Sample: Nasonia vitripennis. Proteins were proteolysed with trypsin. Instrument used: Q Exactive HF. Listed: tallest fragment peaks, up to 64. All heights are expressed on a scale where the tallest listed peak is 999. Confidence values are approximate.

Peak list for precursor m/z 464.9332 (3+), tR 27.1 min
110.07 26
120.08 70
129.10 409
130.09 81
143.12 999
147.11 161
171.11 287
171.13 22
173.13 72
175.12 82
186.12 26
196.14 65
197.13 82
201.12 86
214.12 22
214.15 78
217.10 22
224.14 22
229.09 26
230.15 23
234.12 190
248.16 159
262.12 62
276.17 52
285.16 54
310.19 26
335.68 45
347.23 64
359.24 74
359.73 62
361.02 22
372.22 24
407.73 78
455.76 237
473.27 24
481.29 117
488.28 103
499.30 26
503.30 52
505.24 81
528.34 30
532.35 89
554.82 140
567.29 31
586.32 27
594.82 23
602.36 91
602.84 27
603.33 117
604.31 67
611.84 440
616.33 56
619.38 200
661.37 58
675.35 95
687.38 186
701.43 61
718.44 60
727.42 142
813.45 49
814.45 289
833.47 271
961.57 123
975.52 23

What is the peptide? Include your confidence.
1. AVNFKDVSGKVTK - 99%

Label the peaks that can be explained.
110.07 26 [?]
120.08 70 [immonium F]
129.10 409 [y1-H2O]
130.09 81 [y1-NH3]
143.12 999 [a2]
147.11 161 [y1]
171.11 287 [b2]
171.13 22 [?]
173.13 72 [internal VT-CO]
175.12 82 [?]
186.12 26 [internal GK]
196.14 65 [?]
197.13 82 [?]
201.12 86 [internal VT]
214.12 22 [internal VN]
214.15 78 [?]
217.10 22 [?]
224.14 22 [?]
229.09 26 [?]
230.15 23 [y2-H2O]
234.12 190 [internal NF-CO]
248.16 159 [y2]
262.12 62 [internal NF]
276.17 52 [internal FK]
285.16 54 [b3]
310.19 26 [y6²⁺]
335.68 45 [?]
347.23 64 [y3]
359.24 74 [?]
359.73 62 [y7²⁺]
361.02 22 [?]
372.22 24 [internal VSGK]
407.73 78 [?]
455.76 237 [?]
473.27 24 [?]
481.29 117 [y9²⁺]
488.28 103 [?]
499.30 26 [?]
503.30 52 [?]
505.24 81 [internal NFKD]
528.34 30 [?]
532.35 89 [y5]
554.82 140 [y10²⁺]
567.29 31 [?]
586.32 27 [?]
594.82 23 [?]
602.36 91 [?]
602.84 27 [y11-H2O²⁺]
603.33 117 [y11-NH3²⁺]
604.31 67 [?]
611.84 440 [y11²⁺]
616.33 56 [?]
619.38 200 [y6]
661.37 58 [y12²⁺]
675.35 95 [b6]
687.38 186 [?]
701.43 61 [?]
718.44 60 [y7]
727.42 142 [?]
813.45 49 [?]
814.45 289 [?]
833.47 271 [y8]
961.57 123 [y9]
975.52 23 [?]

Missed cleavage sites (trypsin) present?
n = 2; after K5 and K10.

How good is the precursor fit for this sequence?
The calculated m/z is 464.9330, so the error is +0.4 ppm.

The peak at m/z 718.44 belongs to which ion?
mz=718.44; ion=y7; description=the last 7 residues (VSGKVTK), charge 1+